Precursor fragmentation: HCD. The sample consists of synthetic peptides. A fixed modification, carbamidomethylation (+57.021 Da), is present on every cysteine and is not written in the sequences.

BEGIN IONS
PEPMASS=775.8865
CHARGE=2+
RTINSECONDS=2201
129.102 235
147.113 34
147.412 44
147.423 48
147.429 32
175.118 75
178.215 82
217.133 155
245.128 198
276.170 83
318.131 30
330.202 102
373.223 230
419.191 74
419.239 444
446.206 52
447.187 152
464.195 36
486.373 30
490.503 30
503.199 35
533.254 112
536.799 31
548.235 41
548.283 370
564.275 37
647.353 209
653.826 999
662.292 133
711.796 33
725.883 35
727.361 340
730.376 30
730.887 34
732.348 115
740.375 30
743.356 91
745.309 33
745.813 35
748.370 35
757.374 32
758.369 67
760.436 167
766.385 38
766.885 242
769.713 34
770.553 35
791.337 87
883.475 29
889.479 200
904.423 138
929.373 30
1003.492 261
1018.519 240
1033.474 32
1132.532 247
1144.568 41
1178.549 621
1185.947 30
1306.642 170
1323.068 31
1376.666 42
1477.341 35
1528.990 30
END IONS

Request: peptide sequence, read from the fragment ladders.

From precursor m/z 775.8865 and charge 2+, the neutral mass comes to 1549.758 Da.

Stepping through the y ions from the C-terminus, beginning from water plus a proton (19.018):
y1 175.118: +156.100 = R
y3 419.239: +244.121 = possibly F + P, or L/I + M (order not shown)
y4 548.283: +129.044 = E
y5 647.353: +99.070 = V
y6 760.436: +113.083 = L/I
y7 889.479: +129.043 = E
y8 1018.519: +129.040 = E
y9 1178.549: +160.030 = C(+57.02)
y10 1306.642: +128.093 = K
Between the last y ion and the whole peptide (MH+): 244.12 = possibly F + P, or L/I + M (order not shown)

b-ion series, N-terminus onward, starting at 1.007 (a proton):
b2 245.128: +244.121 = possibly F + P, or L/I + M (order not shown)
b3 373.223: +128.095 = K
b4 533.254: +160.031 = C(+57.02)
b5 662.292: +129.038 = E
b6 791.337: +129.045 = E
b7 904.423: +113.086 = L/I
b8 1003.492: +99.069 = V
b9 1132.532: +129.040 = E
b11 1376.666: +244.134 = possibly F + P, or L/I + M (order not shown)
End of the b ladder to MH+ - H2O: 156.09 = R

What the steps support is (244.121 Da)KCEELVE(244.134 Da)R; they leave the rest open. Leu and Ile weigh the same, so both are written L.

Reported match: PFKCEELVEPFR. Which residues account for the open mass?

244.121: PF, 244.121 by calculation
244.134: PF, 244.121 by calculation
Whole peptide: calculated 1549.760 Da, measured 1549.758.

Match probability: 99%
Ion assignments:
  175.12 y1
  217.13 a2
  245.13 b2
  276.17 internal FK
  373.22 b3
  419.24 y3
  533.25 b4
  548.28 y4
  647.35 y5
  653.83 y10++
  662.29 b5
  727.36 y11++
  760.44 y6
  766.89 precursor-H2O++
  791.34 b6
  889.48 y7
  904.42 b7
  1003.49 b8
  1018.52 y8
  1132.53 b9
  1178.55 y9
  1306.64 y10
  1376.67 b11